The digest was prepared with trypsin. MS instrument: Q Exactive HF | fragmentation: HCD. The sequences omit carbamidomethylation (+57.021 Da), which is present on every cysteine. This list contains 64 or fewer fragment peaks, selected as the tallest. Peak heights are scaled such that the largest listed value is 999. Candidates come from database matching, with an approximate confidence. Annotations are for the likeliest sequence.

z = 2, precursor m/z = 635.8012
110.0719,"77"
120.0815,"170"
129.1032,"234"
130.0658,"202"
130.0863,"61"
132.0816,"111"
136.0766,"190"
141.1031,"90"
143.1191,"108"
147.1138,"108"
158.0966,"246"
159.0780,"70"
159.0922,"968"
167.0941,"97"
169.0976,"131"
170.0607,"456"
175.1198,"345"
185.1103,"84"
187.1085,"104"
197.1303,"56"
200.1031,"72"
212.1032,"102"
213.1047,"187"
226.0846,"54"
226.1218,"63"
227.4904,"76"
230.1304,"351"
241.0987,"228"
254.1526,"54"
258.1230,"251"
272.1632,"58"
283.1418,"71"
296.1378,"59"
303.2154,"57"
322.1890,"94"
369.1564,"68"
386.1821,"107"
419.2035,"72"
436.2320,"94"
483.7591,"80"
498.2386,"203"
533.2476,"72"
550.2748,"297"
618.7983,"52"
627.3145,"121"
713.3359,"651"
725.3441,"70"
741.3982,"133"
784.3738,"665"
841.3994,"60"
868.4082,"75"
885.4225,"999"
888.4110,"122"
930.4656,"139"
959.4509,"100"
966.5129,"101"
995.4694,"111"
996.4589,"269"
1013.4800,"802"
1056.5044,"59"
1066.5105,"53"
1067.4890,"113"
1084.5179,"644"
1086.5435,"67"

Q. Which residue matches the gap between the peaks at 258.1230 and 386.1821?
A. Peak-to-peak difference 128.0591; matches glutamine (Q), residue mass 128.0586.

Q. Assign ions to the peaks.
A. 175.12 = y1 +R | 322.19 = y2 +F | 436.23 = y3 +N | 550.27 = y4 +N | 713.34 = y5 +Y | 784.37 = y6 +A | 885.42 = y7 +T | 1013.48 = y8 +Q | 1084.52 = y9 +A | 258.12 = b2 +WA | 386.18 = b3 +Q | 419.20 = y3-NH3 | 533.25 = y4-NH3 | 995.47 = y8-H2O | 996.46 = y8-NH3 | 498.24 = y8-H2O^2+ | 1066.51 = y9-H2O | 1067.49 = y9-NH3 | 369.16 = b3-NH3 | 230.13 = a2 | 200.10 = AQ internal | 120.08 = F immonium | 136.08 = Y immonium | 159.09 = W immonium

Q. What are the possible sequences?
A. WAQTAYNNFR [0.99]

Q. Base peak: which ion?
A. m/z: 885.4225 | Ion: y7 | Description: the last 7 residues (TAYNNFR), charge 1+

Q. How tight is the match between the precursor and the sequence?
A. Taking 635.8018 as the calculated m/z, the error equals -1.0 ppm.